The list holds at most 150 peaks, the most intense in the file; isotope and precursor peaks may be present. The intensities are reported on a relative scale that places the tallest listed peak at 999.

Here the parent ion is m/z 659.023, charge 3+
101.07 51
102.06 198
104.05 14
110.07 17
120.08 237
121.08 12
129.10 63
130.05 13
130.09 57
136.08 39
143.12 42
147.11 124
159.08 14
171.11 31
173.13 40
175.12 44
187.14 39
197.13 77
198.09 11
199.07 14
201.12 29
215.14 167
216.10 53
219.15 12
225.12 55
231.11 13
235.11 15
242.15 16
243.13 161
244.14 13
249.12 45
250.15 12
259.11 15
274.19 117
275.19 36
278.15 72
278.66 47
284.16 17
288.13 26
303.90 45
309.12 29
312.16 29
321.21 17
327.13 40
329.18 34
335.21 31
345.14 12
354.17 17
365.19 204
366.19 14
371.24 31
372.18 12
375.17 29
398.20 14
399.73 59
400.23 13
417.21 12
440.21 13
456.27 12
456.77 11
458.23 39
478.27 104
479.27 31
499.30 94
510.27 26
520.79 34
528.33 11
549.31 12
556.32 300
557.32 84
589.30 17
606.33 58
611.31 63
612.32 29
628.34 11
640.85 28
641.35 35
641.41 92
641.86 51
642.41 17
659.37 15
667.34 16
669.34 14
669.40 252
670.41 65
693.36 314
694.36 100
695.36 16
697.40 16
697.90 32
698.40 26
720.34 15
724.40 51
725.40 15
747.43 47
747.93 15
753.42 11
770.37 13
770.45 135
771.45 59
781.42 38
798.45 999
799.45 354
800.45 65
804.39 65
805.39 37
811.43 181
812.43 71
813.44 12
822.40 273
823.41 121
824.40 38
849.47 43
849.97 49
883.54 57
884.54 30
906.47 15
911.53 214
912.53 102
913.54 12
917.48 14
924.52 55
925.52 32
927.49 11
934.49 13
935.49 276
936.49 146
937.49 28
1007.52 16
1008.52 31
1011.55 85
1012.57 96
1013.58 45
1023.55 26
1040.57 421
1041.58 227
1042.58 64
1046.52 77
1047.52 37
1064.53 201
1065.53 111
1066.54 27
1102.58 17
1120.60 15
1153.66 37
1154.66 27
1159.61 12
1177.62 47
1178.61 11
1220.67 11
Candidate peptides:
#1 RTLQGLEIELQ[+0.9840]SQLSMK [0.99]
Modified residues: deamidation on Q11; Molecular formula: C84H147N23O29S; Explained intensity: 78%; Bond coverage: 14 of 16; Observed mass: 1974.047 Da
What each peak is: 798.45 b7, 1040.57 b9, 799.45 b7 13C, 693.36 y6, 556.32 b5, 935.49 y8, 822.40 y7, 669.40 b6, 1041.58 b9 13C, 911.53 b8, 365.19 y3, 1064.53 y9, 102.06 imm(E), 215.14 internal TL, 243.13 internal LE, 936.49 y8 13C, 770.45 a7, 147.11 y1, 823.41 y7 13C, 1065.53 y9 13C, 478.27 y4, 912.53 b8 13C, 694.36 y6 13C, 499.30 b4, 641.41 a6, 557.32 b5 13C, 1046.52 y9-H2O, 197.13 internal TL-H2O, 278.15 y2, 800.45 b7 13C2, 804.39 y7-H2O, 670.41 b6 13C, 1042.58 b9 13C2, 129.10 y1-H2O, 771.45 a7 13C, 399.73 b7++, 606.33 y5, 130.09 y1-NH3, 883.54 a8, 225.12 internal LE-H2O, 216.10 internal SQ, 101.07 imm(Q), 641.86 b11++, 1177.62 y10, 278.66 b5++, 143.12 internal GL-CO, 173.13 internal LS-CO, 327.13 internal Q[+0.9840]SQ-H2O, 458.23 internal LQ[+0.9840]SQ, 187.14 internal TL-CO, 781.42 b7-NH3, 824.40 y7 13C2, 1047.52 y9-H2O 13C, 1153.66 b10, 520.79 b9++, 329.18 internal SQL, 371.24 b3, 171.11 internal GL, 335.21 b6++, 479.27 y4 13C, 884.54 a8 13C, 201.12 internal LS, 937.49 y8 13C2, 1066.54 y9 13C2, 1154.66 b10 13C, 1023.55 b9-NH3, 642.41 a6 13C, 354.17 internal EIE-H2O, 242.15 internal LQ, 695.36 y6 13C2, 906.47 b16-NH3++, 917.48 y8-H2O, 366.19 y3 13C, 104.05 imm(M), 400.23 b7++ 13C, 244.14 internal LE 13C, 456.27 b8++, 372.18 internal EIE, 345.14 internal Q[+0.9840]SQ, 1159.61 y10-H2O, 250.15 b4++, 913.54 b8 13C2, 198.09 internal SQ-H2O, 1178.61 y10 13C, 456.77 b8++ 13C, 528.33 a5

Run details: Sample from Homo sapiens. Conditions of this sample: material: stimulated saliva; extract: LysC and trypsin digest; method: nano-LC C18 reversed phase, Q Exactive HF, top12 DDA HCD. Proteins were subjected to digestion with trypsin. Method used for fragmentation: HCD.